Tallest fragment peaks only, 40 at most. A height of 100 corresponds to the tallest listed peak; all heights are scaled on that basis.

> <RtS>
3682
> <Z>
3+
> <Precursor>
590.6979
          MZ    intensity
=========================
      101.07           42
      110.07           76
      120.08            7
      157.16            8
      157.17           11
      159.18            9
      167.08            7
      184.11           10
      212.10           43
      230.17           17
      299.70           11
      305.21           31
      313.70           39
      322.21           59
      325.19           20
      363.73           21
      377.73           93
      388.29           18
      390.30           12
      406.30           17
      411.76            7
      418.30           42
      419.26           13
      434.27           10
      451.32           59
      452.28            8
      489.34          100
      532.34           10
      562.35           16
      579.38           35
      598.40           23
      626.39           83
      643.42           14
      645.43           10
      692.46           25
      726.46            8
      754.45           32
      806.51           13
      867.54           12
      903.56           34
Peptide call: [+304.2071]-LAHQLPNLQK[+304.2071] (0.90)
Modifications: a TMTpro tag on the N-terminus and a TMTpro tag on K10
Monoisotopic mass: 1769.0809 Da
Intensity explained: 78%
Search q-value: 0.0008
Species: Homo sapiens
Observed mass: 1769.072 Da
Peak labels:
101.07,imm. Q
110.07,imm. H
184.11,internal PN-28
212.10,internal PN
305.21,whole tag
313.70,b3^2
325.19,internal LPN
377.73,b4^2
390.30,a1
418.30,b1
434.27,b5^2
451.32,y1
452.28,y5^2
489.34,b2
562.35,y2-17
579.38,y2
598.40,a3
626.39,b3
692.46,y3
726.46,a4
754.45,b4
806.51,y4
867.54,b5
903.56,y5

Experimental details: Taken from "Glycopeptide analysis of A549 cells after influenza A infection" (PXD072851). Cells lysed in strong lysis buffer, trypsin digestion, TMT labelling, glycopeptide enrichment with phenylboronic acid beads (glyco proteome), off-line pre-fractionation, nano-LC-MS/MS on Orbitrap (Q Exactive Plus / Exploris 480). The sample: organism: Homo sapiens; influenza A virus; strain: A549; material: cells; fraction: F14. Digestion was done with trypsin. The fragments were produced by HCD.